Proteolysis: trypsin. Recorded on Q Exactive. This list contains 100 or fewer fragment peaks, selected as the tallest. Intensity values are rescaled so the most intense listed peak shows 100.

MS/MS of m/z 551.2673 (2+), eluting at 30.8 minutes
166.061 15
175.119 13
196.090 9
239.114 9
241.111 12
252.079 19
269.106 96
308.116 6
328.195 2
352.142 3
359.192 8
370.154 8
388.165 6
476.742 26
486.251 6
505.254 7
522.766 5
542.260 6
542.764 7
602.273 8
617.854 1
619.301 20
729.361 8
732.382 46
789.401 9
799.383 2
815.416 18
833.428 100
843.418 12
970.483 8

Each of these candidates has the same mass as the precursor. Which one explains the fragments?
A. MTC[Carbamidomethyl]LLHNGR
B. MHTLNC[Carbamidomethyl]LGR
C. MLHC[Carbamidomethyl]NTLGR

Option B, MHTLNC[Carbamidomethyl]LGR. b and y ions matched to peaks: 3 for A, 8 for B and 2 for C.

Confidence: confident, 99%
Marked peaks: 833.428 = y7, 269.106 = b2, 732.382 = y6, 476.742 = y8-H2O++, 619.301 = y5, 815.416 = y7-H2O, 175.119 = y1, 241.111 = a2, 239.114 = HT internal, 602.273 = y5-NH3, 370.154 = b3, 970.483 = y8, 505.254 = y4, 542.764 = p-H2O++ isotope, 542.260 = p-H2O++, 388.165 = LNC[Carbamidomethyl] internal, 352.142 = b3-H2O, 328.195 = y3-NH3